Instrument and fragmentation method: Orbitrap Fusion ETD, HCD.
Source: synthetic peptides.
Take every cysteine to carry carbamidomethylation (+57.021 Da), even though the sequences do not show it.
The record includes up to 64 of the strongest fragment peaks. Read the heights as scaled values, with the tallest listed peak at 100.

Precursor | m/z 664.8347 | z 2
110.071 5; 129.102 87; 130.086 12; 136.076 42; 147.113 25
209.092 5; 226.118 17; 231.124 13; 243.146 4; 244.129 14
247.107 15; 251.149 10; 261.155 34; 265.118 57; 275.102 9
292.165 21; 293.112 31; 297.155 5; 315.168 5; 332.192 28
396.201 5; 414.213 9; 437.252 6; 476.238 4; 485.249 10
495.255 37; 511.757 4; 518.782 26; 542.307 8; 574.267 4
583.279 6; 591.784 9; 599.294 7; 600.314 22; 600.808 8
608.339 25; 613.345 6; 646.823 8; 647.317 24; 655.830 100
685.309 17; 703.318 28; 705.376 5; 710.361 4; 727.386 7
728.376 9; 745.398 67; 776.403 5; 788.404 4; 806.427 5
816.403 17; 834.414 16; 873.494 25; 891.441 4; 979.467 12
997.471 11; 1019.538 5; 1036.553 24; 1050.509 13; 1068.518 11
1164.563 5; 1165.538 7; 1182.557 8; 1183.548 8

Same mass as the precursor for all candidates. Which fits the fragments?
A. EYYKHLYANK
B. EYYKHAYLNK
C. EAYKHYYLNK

EYYKHLYANK, option A. The b and y ions that match come to 17 for A, 13 for B and 7 for C.

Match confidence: confident
What each peak is: 147.113 y1; 261.155 y2; 332.192 y3; 495.255 y4; 608.339 y5; 745.398 y6; 873.494 y7; 437.252 y7^2+; 1036.553 y8; 518.782 y8^2+; 600.314 y9^2+; 293.112 b2; 834.414 b6; 997.471 b7; 1068.518 b8; 1182.557 b9; 591.784 b9^2+; 129.102 y1-H2O; 130.086 y1-NH3; 243.146 y2-H2O; 244.129 y2-NH3; 315.168 y3-NH3; 728.376 y6-NH3; 1019.538 y8-NH3; 275.102 b2-H2O; 703.318 b5-H2O; 816.403 b6-H2O; 979.467 b7-H2O; 1050.509 b8-H2O; 1165.538 b9-NH3; 265.118 a2; 806.427 a6; 655.830 prec-H2O^2+; 251.149 internal HL; 292.165 internal YK; 414.213 internal HLY; 485.249 internal HLYA; 542.307 internal YKHL; 110.071 H immonium; 136.076 Y immonium; 600.808 y9^2+ isotope; 1183.548 b9 isotope